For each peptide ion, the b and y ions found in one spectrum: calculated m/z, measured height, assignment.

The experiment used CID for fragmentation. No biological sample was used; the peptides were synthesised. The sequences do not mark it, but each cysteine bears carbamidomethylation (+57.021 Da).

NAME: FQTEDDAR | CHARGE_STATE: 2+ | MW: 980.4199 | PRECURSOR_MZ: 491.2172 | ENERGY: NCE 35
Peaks
175.119 = 300 y1,
246.156 = 2300 y2,
276.134 = 4700 b2,
361.183 = 300 y3,
377.182 = 700 b3,
417.683 = 400 y7++,
476.210 = 900 y4,
506.225 = 200 b4,
605.253 = 1300 y5,
621.251 = 200 b5,
706.300 = 10000 y6,
736.278 = 1300 b6,
807.316 = 100 b7,
834.359 = 200 y7
//

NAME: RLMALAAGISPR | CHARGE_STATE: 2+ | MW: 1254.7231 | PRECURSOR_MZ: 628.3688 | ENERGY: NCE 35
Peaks
270.192 = 600 b2,
272.172 = 2200 y2,
328.699 = 400 b6++,
336.195 = 300 y7++,
359.204 = 1000 y3,
364.218 = 200 b7++,
392.729 = 500 b8++,
401.233 = 700 b3,
428.256 = 400 y9++,
449.271 = 200 b9++,
472.270 = 1200 b4,
492.787 = 600 b10++,
529.309 = 2100 y5,
541.313 = 1200 b11++,
550.318 = 600 y11++,
585.354 = 4199 b5,
600.346 = 6201 y6,
656.391 = 1899 b6,
671.383 = 2800 y7,
727.428 = 1899 b7,
784.450 = 6001 b8,
855.505 = 2500 y9,
897.534 = 5801 b9,
984.566 = 10000 b10,
986.545 = 5098 y10,
1081.619 = 1500 b11,
1099.629 = 8501 y11
//

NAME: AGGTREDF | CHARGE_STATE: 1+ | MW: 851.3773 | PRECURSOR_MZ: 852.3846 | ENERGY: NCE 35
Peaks
443.236 = 600 b5,
572.279 = 700 b6,
687.306 = 10000 b7,
724.326 = 400 y6
//

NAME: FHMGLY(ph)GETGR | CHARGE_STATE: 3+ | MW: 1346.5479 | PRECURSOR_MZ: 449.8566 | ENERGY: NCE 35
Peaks
167.098 = 200 y3++,
175.119 = 1000 y1,
208.591 = 500 b3++,
231.619 = 200 y4++,
232.140 = 1700 y2,
237.102 = 100 b4++,
260.130 = 900 y5++,
285.135 = 700 b2,
293.644 = 400 b5++,
333.188 = 5698 y3,
381.645 = 2800 y6++,
415.159 = 7798 b6++,
416.175 = 3000 b3,
438.187 = 7300 y7++,
443.669 = 10000 b7++,
462.231 = 1500 y4,
466.697 = 400 y8++,
473.197 = 3201 b4,
508.191 = 5298 b8++,
519.252 = 5200 y5,
532.218 = 1200 y9++,
558.715 = 2000 b9++,
586.281 = 5098 b5,
587.225 = 1801 b10++,
600.747 = 300 y10++,
762.282 = 800 y6,
829.310 = 1500 b6,
886.332 = 400 b7,
1015.374 = 100 b8
//

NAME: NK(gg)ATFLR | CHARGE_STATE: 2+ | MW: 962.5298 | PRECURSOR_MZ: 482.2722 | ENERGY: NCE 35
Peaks
175.119 = 600 y1,
288.203 = 600 y2,
357.188 = 4099 b2,
425.251 = 4399 y6++,
428.225 = 1300 b3,
435.271 = 1600 y3,
529.273 = 500 b4,
536.319 = 3501 y4,
607.356 = 10000 y5,
676.341 = 300 b5,
789.425 = 500 b6,
849.494 = 200 y6
//

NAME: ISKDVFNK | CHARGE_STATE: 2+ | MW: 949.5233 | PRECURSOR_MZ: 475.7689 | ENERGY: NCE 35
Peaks
147.113 = 600 y1,
201.123 = 1100 b2,
261.156 = 900 y2,
329.218 = 500 b3,
375.711 = 6802 y6++,
402.716 = 200 b7++,
408.224 = 1500 y3,
419.227 = 10000 y7++,
444.245 = 2200 b4,
507.293 = 2300 y4,
543.314 = 1000 b5,
622.320 = 5200 y5,
690.382 = 900 b6,
750.414 = 4099 y6,
804.425 = 1300 b7,
837.446 = 3201 y7
//

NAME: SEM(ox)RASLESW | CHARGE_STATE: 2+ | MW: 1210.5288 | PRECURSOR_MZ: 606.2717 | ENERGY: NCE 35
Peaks
205.097 = 6313 y1,
217.082 = 658 b2,
292.129 = 5791 y2,
364.117 = 132 b3,
421.172 = 1974 y3,
460.711 = 658 b8++,
498.234 = 658 y8++,
504.227 = 5659 b9++,
520.218 = 526 b4,
534.256 = 1842 y4,
562.756 = 395 y9++,
591.255 = 2236 b5,
621.288 = 395 y5,
678.288 = 2106 b6,
692.325 = 395 y6,
791.372 = 3948 b7,
848.426 = 263 y7,
920.414 = 10000 b8,
995.461 = 658 y8,
1007.446 = 6445 b9
//